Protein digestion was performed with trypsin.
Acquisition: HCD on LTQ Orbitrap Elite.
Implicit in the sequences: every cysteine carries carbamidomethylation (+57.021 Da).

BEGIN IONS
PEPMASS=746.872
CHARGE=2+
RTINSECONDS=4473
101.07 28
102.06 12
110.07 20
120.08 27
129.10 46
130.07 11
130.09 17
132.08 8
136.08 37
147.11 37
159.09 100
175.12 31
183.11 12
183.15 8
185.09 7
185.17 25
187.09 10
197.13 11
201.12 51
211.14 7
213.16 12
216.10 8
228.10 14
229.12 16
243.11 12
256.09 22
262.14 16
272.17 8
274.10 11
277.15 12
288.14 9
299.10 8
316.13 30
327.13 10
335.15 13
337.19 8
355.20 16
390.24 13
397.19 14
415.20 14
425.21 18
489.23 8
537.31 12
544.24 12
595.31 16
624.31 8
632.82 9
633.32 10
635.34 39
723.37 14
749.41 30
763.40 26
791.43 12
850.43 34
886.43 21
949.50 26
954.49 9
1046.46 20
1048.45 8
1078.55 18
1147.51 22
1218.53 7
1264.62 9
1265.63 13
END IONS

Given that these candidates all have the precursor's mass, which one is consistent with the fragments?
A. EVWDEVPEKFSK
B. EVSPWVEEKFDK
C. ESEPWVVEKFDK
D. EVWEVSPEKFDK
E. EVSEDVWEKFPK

The answer is D. The matched b and y ions number 6 for A, 6 for B, 3 for C, 12 for D and 4 for E.

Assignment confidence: 0.99
Peak labels: y1 = 147.11; y2 = 262.14; y4 = 537.31; y6 = 763.40; y7 = 850.43; y8 = 949.50; y9 = 1078.55; y10 = 1264.62; y10++ = 632.82; b2 = 229.12; b3 = 415.20; b4 = 544.24; y1-H2O = 129.10; y1-NH3 = 130.09; y10-NH3++ = 624.31; b3-H2O = 397.19; a1 = 102.06; a2 = 201.12; int(PEK-H2O) = 337.19; int(PEK) = 355.20; F immonium = 120.08; W immonium = 159.09; y10++ isotope = 633.32